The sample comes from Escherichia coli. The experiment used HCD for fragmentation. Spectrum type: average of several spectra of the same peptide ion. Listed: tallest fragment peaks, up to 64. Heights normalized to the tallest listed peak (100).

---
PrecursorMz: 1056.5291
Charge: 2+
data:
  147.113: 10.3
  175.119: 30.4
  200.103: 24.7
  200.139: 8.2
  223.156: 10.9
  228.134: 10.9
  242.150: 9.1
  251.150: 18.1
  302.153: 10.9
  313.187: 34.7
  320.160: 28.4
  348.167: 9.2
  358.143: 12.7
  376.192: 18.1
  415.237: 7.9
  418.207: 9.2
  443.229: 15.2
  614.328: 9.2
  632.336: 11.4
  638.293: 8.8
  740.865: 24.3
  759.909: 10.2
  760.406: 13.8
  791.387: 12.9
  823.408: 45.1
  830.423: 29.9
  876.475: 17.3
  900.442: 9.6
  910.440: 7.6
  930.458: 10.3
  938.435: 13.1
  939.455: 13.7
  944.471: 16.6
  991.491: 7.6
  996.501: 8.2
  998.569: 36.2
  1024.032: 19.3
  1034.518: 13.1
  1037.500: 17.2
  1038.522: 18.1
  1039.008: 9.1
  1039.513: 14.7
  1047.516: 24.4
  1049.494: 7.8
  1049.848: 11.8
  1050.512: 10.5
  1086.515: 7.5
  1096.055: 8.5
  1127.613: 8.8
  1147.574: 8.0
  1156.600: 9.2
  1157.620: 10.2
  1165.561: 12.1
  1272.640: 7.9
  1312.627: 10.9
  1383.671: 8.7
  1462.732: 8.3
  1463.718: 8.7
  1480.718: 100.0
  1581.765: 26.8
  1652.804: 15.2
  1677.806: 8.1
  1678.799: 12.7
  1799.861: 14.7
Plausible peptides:
1. QAIFATPAFQVDGKFDNSR	99%
Monoisotopic mass: 2111.0436 Da
Share of listed intensity explained: 55%
Backbone bonds with an ion: 14 of 18
Protein: Periplasmic chaperone PpiD (ppiD, P0ADY1)
Protein positions: 119-137
Taxon: Escherichia coli
Order not shown by the fragments: Q1-A2, G13-K14, F15-D16, N17-S18
Annotation:
| m/z | ion |
|---|---|
| 175.119 | y1 |
| 200.103 | b2 |
| 200.139 | int. QV-28 |
| 228.134 | int. QV |
| 302.153 | int. FAT-18 |
| 313.187 | b3 |
| 320.160 | int. FAT |
| 376.192 | y3 |
| 443.229 | b4-17 |
| 614.328 | b6-18 |
| 632.336 | b6 |
| 638.293 | y5 |
| 740.865 | y13^2+ |
| 791.387 | y14^2+ |
| 823.408 | y7 |
| 900.442 | y16^2+ |
| 938.435 | y8 |
| 1037.500 | y9 |
| 1047.516 | p-18^2+ |
| 1165.561 | y10 |
| 1272.640 | b12-17 |
| 1312.627 | y11 |
| 1383.671 | y12 |
| 1480.718 | y13 |
| 1581.765 | y14 |
| 1652.804 | y15 |
| 1799.861 | y16 |